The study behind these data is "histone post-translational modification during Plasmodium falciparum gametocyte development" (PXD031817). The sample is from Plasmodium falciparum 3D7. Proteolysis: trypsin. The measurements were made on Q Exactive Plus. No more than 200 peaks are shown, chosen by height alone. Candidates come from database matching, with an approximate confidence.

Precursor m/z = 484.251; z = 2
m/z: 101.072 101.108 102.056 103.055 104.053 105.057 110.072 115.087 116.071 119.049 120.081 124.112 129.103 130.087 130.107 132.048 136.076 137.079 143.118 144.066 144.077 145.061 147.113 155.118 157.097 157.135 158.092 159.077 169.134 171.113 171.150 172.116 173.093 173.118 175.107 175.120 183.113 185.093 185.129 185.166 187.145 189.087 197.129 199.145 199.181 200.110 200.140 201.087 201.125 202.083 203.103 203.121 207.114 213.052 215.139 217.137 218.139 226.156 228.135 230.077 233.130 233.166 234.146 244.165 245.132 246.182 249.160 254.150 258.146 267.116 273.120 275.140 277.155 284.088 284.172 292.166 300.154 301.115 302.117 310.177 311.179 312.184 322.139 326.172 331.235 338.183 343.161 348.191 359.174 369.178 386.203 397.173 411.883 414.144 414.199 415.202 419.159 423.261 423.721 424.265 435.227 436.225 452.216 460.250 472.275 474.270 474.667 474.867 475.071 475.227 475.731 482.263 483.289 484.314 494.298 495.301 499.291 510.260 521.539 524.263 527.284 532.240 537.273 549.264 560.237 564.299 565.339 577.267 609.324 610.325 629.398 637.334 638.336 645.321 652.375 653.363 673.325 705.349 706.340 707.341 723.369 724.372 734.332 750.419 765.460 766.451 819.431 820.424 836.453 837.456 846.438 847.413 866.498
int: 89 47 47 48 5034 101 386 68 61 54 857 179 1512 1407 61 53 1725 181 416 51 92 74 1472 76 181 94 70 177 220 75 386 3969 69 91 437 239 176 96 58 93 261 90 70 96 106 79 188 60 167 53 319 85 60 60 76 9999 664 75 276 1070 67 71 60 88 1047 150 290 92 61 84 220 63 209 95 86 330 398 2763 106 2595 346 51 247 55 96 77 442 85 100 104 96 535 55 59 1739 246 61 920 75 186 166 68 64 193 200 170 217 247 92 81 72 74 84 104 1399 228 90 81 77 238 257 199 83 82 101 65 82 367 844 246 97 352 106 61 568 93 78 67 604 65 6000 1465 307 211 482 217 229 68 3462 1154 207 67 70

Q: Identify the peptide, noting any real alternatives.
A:
* MLNDALYK	almost certain, 99%

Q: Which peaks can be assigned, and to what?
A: 101.11 is K immonium, 104.05 is M immonium, 105.06 is M immonium M+1, 129.10 is y1-H2O, 130.09 is y1-NH3, 130.11 is y1-H2O M+1, 136.08 is Y immonium, 137.08 is Y immonium M+1, 147.11 is y1, 157.14 is AL-CO internal, 185.13 is AL internal, 200.14 is LN-CO internal, 202.08 is ND-CO internal, 217.14 is a2, 218.14 is a2 M+1, 228.14 is LN internal, 230.08 is ND internal, 245.13 is b2, 249.16 is LY-CO internal, 277.16 is LY internal, 292.17 is y2-H2O, 300.15 is DAL internal, 301.12 is NDA internal, 302.12 is NDA internal M+1, 310.18 is y2, 311.18 is y2 M+1, 312.18 is y2 M+2, 343.16 is LND internal, 348.19 is ALY internal, 359.17 is b3, 414.20 is LNDA internal, 415.20 is LNDA internal M+1, 423.26 is y3, 424.27 is y3 M+1, 494.30 is y4, 495.30 is y4 M+1, 609.32 is y5, 610.33 is y5 M+1, 706.34 is y6-NH3, 707.34 is y6-NH3 M+1, 723.37 is y6, 724.37 is y6 M+1, 819.43 is y7-NH3, 836.45 is y7, 837.46 is y7 M+1

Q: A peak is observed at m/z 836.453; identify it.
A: It is y7 at m/z 836.453: the last 7 residues (LNDALYK), charge 1+.

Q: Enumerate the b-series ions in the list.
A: b2 and b3.